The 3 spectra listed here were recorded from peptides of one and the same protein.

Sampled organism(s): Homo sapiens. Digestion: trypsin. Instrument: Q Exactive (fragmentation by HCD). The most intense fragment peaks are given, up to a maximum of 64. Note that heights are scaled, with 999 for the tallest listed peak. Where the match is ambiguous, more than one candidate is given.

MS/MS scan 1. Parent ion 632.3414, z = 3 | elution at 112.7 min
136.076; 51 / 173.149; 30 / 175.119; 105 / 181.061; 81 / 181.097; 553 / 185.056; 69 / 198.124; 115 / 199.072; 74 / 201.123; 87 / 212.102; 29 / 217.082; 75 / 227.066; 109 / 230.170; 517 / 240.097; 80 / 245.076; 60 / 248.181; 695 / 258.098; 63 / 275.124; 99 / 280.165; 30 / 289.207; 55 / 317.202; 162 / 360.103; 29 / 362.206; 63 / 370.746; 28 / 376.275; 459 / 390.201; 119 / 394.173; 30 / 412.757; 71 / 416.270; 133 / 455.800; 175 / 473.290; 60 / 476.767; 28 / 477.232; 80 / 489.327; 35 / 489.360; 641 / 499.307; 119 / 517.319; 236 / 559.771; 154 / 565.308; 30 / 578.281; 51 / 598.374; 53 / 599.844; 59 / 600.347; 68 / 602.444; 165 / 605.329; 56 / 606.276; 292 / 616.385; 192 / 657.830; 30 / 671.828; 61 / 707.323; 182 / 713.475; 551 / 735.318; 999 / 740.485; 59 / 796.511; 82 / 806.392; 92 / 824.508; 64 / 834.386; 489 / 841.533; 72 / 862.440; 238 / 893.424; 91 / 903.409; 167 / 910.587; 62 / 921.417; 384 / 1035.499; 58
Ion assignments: 376.28 y1 +K(+229.16), 489.36 y2 +I, 602.44 y3 +L, 390.20 b1 +(+229.16)-C(+57.02), 477.23 b2 +S, 606.28 b3 +E, 735.32 b4 +E, 834.39 b5 +V, 921.42 b6 +S, 713.48 y4-NH3, 910.59 y6-CH4SO, 903.41 b6-H2O, 362.21 a1, 578.28 a3, 707.32 a4, 806.39 a5, 893.42 a6, 199.07 SE-H2O internal, 217.08 SE internal, 230.17 cleaved tag
Candidate sequences:
1. (+229.16)-C(+57.02)SEEVSPM(+15.99)QLIK(+229.16), high

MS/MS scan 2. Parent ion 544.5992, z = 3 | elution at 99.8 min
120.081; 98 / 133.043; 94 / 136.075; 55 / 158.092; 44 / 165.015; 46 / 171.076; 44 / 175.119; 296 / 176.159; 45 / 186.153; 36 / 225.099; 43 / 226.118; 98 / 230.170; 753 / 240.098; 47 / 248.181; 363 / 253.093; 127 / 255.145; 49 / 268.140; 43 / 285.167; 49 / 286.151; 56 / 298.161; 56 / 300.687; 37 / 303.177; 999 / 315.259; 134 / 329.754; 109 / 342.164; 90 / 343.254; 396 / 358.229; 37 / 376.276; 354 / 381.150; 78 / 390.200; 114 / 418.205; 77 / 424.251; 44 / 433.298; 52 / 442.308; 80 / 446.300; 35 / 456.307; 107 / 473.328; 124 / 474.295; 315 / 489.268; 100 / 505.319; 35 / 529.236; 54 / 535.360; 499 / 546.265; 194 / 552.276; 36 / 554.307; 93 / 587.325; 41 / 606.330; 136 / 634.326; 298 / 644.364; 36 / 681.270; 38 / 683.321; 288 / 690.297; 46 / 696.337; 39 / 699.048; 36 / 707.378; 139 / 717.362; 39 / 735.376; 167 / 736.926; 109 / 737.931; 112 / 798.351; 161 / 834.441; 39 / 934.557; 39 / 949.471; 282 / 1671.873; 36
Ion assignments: 175.12 y1 +R, 303.18 y2 +Q, 418.21 y3 +D, 546.27 y4 +Q, 683.32 y5 +H, 342.16 y5 2+, 798.35 y6 +D, 343.25 b1 +(+229.16)-I, 474.30 b2 +M, 634.33 b3 +C(+57.02), 735.38 b4 +T, 834.44 b5 +V, 949.47 b6 +D, 158.09 y1-NH3, 285.17 y2-H2O, 286.15 y2-NH3, 529.24 y4-NH3, 717.36 b4-H2O, 315.26 a1, 446.30 a2, 606.33 a3, 707.38 a4, 225.10 DH-CO internal, 253.09 DH internal, 381.15 DHQ internal, 133.04 C(cam) immonium, 230.17 cleaved tag
Candidate sequences:
1. (+229.16)-IMC(+57.02)TVDHQDQR, high

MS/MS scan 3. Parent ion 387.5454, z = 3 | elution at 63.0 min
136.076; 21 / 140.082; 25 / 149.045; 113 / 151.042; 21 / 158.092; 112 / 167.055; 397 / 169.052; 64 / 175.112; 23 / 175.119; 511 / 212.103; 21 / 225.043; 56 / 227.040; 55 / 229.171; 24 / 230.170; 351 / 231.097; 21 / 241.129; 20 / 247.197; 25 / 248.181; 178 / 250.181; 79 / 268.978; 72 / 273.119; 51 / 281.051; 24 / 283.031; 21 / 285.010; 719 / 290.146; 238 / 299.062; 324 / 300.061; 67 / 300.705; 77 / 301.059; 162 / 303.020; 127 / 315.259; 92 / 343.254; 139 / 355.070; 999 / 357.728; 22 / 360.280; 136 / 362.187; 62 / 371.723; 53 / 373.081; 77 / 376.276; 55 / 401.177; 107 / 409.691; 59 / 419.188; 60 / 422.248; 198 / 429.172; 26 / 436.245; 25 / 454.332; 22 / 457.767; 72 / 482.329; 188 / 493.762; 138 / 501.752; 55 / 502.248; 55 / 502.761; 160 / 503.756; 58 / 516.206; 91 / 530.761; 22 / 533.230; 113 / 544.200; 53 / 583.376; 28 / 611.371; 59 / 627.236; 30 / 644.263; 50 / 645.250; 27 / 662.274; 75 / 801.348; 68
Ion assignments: 175.12 y1 +R, 290.15 y2 +D, 419.19 y3 +E, 533.23 y4 +N, 662.27 y5 +E, 409.69 y6 2+ +R, 343.25 b1 +(+229.16)-I, 250.18 b2 2+ +R, 371.72 b4 2+ +EN, 436.25 b5 2+ +E, 493.76 b6 2+ +D, 158.09 y1-NH3, 273.12 y2-NH3, 401.18 y3-H2O, 516.21 y4-NH3, 644.26 y5-H2O, 645.25 y5-NH3, 801.35 y6-NH3, 482.33 b2-NH3, 611.37 b3-NH3, 315.26 a1, 230.17 cleaved tag
Candidate sequences:
1. (+229.16)-IRENEDR, high

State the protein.
E3 ubiquitin-protein ligase RNF213 (RNF213, Q63HN8).